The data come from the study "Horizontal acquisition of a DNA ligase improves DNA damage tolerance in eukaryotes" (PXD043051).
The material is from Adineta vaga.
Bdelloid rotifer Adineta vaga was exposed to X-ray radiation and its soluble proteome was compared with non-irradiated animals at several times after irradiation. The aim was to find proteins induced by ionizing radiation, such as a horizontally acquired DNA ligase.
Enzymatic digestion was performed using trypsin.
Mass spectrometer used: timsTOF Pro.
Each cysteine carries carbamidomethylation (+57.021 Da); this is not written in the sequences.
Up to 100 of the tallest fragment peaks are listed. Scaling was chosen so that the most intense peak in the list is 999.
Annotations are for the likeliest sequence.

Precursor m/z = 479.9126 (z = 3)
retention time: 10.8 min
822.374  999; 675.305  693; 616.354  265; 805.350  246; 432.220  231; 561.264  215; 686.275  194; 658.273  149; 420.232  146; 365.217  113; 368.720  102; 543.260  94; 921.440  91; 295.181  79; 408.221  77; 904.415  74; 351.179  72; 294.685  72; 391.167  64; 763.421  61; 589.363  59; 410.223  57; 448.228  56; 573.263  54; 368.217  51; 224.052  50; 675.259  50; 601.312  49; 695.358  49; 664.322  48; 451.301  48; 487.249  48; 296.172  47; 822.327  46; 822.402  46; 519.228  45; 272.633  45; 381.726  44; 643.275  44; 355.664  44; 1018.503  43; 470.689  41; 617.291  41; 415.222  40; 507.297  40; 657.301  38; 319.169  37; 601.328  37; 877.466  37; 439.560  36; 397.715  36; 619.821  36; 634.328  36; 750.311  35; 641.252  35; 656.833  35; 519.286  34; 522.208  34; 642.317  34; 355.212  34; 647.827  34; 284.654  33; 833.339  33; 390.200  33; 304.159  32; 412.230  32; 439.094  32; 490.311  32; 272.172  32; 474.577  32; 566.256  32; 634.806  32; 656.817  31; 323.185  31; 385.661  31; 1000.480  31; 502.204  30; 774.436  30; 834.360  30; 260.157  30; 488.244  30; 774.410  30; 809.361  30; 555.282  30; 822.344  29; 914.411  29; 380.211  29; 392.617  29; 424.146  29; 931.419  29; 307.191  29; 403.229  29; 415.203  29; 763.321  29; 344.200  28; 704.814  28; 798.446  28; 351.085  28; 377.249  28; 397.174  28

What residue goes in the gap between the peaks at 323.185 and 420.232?
gap=97.047; residue=proline (P); residue mass=97.053

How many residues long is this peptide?
12 residues in total.

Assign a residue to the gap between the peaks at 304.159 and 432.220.
gap=128.061; residue=glutamine (Q); residue mass=128.059

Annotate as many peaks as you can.
304.159 y2 +ER; 432.220 y3 +Q; 561.264 y4 +E; 675.305 y5 +N; 822.374 y6 +F; 921.440 y7 +V; 1018.503 y8 +P; 323.185 b3 +HKG; 420.232 b4 +P; 616.354 b6 +PV; 763.421 b7 +F; 877.466 b8 +N; 543.260 y4-H2O; 657.301 y5-H2O; 658.273 y5-NH3; 805.350 y6-NH3; 904.415 y7-NH3; 1000.480 y8-H2O; 642.317 y11-NH3 2+

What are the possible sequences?
HKGPPVFNEQER
Estimated confidence: 99%

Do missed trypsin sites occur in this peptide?
n = 1; after K2.

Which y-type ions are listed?
y2, y3, y4, y5, y6, y7 and y8.